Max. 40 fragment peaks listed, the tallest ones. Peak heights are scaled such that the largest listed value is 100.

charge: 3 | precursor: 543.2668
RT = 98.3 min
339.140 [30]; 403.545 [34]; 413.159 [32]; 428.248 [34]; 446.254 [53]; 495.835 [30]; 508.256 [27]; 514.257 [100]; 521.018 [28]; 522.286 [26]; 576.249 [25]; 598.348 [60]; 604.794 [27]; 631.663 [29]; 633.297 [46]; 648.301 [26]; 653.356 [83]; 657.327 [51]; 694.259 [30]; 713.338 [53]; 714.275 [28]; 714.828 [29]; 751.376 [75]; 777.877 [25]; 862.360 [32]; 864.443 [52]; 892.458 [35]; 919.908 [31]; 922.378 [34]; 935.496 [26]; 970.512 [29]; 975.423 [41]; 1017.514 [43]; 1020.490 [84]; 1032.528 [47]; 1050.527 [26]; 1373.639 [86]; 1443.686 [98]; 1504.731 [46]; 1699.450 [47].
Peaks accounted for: 446.254: y4; 975.423: y8; 1443.686: y13; 653.356: b7; 428.248: y4-18; 713.338: y13-18^2
Possible sequences:
1. SPAGLQVLNDYLADK and an aluminium ion in place of three protons (+23.958 Da), position not fixed by the fragments (prob. 0.40)
Precursor neutral mass: 1626.779 Da

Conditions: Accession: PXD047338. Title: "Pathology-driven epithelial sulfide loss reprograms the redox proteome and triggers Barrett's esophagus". Sample species: Homo sapiens. The sample: material: esophageal biopsy. Proteolysis: trypsin. What were the spectra measured on? timsTOF Pro 2.